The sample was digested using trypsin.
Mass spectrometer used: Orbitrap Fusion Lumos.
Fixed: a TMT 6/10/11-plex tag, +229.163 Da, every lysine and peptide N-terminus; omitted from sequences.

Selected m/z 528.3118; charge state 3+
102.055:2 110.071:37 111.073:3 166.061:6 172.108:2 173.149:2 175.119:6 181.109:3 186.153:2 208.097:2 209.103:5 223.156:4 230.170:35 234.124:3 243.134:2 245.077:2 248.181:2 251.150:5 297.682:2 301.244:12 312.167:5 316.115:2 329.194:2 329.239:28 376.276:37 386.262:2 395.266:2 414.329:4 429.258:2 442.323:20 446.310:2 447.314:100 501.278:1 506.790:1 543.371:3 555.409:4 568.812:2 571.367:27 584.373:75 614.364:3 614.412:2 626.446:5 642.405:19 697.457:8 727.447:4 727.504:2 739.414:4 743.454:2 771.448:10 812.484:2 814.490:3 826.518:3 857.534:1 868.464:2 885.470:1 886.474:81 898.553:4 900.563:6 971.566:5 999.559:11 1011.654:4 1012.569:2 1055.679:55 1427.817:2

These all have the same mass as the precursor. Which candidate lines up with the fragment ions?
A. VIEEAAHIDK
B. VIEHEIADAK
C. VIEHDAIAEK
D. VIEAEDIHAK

VIEAEDIHAK (D).

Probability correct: 99%
What each peak is:
102.055	Imm-E
110.071	Imm-H
111.073	Imm-H iso1
181.109	internal HA-CO
209.103	internal HA
223.156	internal IH-CO
230.170	tag ion
243.134	internal IE
245.077	internal ED
251.150	internal IH
301.244	a1
316.115	internal AED
329.239	b1
376.276	y1
414.329	a2
442.323	b2
447.314	y2
506.790	y7 2+
543.371	a3
568.812	b8 2+
571.367	b3
584.373	y3
614.412	a4
642.405	b4
697.457	y4
743.454	a5
771.448	b5
812.484	y5
868.464	b6-H2O
886.474	b6
971.566	a7
999.559	b7
1012.569	y7